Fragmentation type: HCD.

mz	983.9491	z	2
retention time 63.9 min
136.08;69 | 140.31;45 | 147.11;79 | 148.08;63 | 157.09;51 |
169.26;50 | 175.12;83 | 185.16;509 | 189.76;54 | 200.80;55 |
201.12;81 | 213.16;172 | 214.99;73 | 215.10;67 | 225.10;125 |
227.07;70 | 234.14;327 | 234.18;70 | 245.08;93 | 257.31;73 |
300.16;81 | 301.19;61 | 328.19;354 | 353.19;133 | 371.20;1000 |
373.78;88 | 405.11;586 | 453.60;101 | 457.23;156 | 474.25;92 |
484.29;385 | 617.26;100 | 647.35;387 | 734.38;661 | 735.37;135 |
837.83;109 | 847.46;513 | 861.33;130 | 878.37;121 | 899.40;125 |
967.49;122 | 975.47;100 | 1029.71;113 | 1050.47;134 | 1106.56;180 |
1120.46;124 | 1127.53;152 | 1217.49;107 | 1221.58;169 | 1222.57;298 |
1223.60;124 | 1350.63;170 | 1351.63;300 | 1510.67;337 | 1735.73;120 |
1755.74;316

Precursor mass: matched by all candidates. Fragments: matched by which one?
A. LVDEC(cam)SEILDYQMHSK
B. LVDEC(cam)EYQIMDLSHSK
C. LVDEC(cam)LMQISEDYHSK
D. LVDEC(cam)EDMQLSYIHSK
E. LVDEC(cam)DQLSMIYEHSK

Result: D, LVDEC(cam)EDMQLSYIHSK. Series b and y, matched ions: 9 for A, 10 for B, 9 for C, 16 for D and 9 for E.

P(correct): 99%
Fragment ions: Y immonium at 136.08; y1 at 147.11; a2 at 185.16; int LS at 201.12; b2 at 213.16; int VD at 215.10; int HS at 225.10; y2 at 234.14; int DE at 245.08; b3 at 328.19; y3-18 at 353.19; y3 at 371.20; int DEC(cam) at 405.11; b4 at 457.23; y4 at 484.29; b5 at 617.26; y5 at 647.35; y6 at 734.38; y7 at 847.46; b7 at 861.33; y9 at 1106.56; y10 at 1221.58; y11 at 1350.63; y12 at 1510.67